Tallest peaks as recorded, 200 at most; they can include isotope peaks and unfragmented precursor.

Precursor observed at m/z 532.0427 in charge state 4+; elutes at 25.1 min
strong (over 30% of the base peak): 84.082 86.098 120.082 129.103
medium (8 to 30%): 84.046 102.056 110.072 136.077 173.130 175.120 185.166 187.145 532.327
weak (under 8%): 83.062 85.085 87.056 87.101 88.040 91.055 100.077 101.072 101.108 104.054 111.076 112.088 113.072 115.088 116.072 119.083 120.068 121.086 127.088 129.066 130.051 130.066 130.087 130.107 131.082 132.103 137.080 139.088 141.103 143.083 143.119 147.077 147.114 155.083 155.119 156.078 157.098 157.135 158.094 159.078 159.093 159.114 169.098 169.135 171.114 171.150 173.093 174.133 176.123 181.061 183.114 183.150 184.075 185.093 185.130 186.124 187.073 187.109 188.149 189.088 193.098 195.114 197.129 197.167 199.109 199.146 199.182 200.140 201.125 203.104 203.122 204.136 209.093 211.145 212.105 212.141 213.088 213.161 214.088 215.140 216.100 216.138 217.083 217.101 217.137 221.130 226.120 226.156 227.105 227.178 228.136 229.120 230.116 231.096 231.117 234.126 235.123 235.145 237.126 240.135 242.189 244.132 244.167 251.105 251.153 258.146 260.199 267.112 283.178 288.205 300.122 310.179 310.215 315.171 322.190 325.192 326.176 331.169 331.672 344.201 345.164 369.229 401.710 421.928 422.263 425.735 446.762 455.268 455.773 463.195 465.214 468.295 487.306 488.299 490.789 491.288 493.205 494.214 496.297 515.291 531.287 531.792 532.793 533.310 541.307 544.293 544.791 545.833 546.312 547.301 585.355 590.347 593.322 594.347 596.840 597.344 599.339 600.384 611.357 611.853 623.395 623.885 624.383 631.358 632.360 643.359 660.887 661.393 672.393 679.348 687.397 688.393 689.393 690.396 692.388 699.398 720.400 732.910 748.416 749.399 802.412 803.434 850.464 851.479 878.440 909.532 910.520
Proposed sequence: no reliable match
Neutral mass: 2124.142 Da

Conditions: Recorded for this sample: material: gill mucus. Protein digestion was performed with trypsin. Spectra were recorded on Q Exactive using HCD fragmentation.